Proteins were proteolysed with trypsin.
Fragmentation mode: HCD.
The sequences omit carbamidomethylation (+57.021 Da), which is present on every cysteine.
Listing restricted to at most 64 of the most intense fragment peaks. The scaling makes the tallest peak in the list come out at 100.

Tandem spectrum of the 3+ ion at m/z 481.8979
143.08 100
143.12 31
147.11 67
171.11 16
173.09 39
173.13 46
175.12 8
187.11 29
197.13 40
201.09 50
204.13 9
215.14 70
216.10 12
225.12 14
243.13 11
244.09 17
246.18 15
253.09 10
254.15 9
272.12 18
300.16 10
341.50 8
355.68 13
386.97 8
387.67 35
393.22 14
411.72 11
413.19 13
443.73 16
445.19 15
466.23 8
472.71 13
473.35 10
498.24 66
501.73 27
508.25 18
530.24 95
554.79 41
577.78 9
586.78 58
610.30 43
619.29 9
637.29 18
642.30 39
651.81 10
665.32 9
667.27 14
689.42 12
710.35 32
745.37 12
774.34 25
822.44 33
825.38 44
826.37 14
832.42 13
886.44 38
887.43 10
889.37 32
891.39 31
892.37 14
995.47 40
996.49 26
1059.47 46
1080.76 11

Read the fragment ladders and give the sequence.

Precursor: m/z 481.8979; charge: 3+; neutral mass: 1442.672 Da.

y-ion series, C-terminus onward, starting at 19.018 (water plus a proton):
y1 147.11: +128.09 = K
y2 246.18: +99.07 = V
y3 393.22: +147.04 = M(+15.99)
y4 508.25: +115.03 = D
y5 637.29: +129.04 = E
y6 774.34: +137.05 = H
y7 889.37: +115.03 = D
y9 1059.47: +170.10 = possibly A + V, or G + L/I
From the last y ion to the intact peptide (MH+): 384.21 = an unassigned stretch

Starting from a proton (1.007), the b series reads from the N-terminus:
b2 143.08: +142.07 = a mass that would fit A + A
b3 272.12: +129.04 = E

Between the cleavages of b 272.12 and y 1059.47, by the precursor mass: 113.10 = L/I

Together the steps give [142.07 Da]EL[170.10 Da]DHEDM[+15.9949]VK, with each open stretch written as its mass. L is written for L/I.

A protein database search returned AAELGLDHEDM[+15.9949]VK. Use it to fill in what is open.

142.07: AA, 142.074 by calculation
170.10: GL, 170.106 by calculation
Its calculated mass is 1442.671 Da, and the precursor gives 1442.672.

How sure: almost certain
Fragment matches: b2+ (143.08), y1+ (147.11), y2+ (246.18), b3+ (272.12), internal ELG (300.16), y6-CH4SO++ (355.68), y6++ (387.67), y3+ (393.22), y7-CH4SO++ (413.19), y7++ (445.19), y9-CH4SO++ (498.24), y8++ (501.73), y4+ (508.25), y9++ (530.24), y10-H2O++ (577.78), y10++ (586.78), y5+ (637.29), y11-H2O++ (642.30), y6-CH4SO+ (710.35), y6+ (774.34), y7-CH4SO+ (825.38), y7+ (889.37), y9+ (1059.47)